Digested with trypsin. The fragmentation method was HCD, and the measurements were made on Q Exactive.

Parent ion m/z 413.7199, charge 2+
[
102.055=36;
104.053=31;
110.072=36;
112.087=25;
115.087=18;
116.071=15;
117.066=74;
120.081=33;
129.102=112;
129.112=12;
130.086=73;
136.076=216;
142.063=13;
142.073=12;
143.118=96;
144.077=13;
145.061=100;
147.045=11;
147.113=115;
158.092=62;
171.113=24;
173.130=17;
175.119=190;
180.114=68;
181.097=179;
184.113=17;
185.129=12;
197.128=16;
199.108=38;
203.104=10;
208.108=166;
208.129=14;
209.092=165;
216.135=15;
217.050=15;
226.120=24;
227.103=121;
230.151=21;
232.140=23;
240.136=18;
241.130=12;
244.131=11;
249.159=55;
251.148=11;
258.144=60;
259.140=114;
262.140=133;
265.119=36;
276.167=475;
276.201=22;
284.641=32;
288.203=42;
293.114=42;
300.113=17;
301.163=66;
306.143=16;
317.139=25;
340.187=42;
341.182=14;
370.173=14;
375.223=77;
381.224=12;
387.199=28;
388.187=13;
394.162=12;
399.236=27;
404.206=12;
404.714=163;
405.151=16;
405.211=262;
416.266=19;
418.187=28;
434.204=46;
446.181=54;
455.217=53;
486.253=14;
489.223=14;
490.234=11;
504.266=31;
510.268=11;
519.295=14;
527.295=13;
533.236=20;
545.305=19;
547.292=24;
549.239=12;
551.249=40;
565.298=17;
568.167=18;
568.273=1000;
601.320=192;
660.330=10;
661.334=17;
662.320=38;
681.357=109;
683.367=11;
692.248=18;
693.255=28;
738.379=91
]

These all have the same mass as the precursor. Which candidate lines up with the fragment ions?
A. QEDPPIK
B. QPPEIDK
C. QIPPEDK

It's B: QPPEIDK.

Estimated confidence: near certain
Annotation:
| m/z | ion |
|---|---|
| 601.320 | y5 |
| 208.108 | b2-H2O |
| 209.092 | b2-NH3 |
| 404.714 | prec-H2O(2+) |
| 262.140 | y2 |
| 147.113 | y1 |
| 129.102 | y1-H2O |
| 375.223 | y3 |
| 130.086 | y1-NH3 |
| 301.163 | y5(2+) |
| 434.204 | b4-H2O |
| 340.187 | int PEI |
| 662.320 | b6-H2O |
| 102.055 | imm E |
| 504.266 | y4 |
| 226.120 | b2 |
| 547.292 | b5-H2O |
| 565.298 | b5 |
| 306.143 | b3-NH3 |
| 486.253 | y4-H2O |
| 244.131 | y2-H2O |